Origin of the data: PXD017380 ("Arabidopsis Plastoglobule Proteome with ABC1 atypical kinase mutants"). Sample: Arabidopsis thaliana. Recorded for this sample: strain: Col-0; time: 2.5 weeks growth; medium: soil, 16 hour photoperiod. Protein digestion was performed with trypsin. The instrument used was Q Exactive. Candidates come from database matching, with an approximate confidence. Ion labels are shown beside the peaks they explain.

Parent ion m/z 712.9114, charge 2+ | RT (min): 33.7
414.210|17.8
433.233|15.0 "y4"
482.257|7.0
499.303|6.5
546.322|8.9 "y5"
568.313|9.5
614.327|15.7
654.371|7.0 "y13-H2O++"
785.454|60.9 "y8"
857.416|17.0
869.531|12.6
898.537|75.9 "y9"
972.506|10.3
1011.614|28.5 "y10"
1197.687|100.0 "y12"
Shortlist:
* VQGEILAPALTNAK, probability 90%
Modified residues: none
Theoretical neutral mass: 1423.8035 Da
Mass error: +3.3 ppm
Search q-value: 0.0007
Neutral mass: 1423.808 Da
Residues whose order the peaks leave open: V1-Q2, G3-E4, A7-A9, T11-K14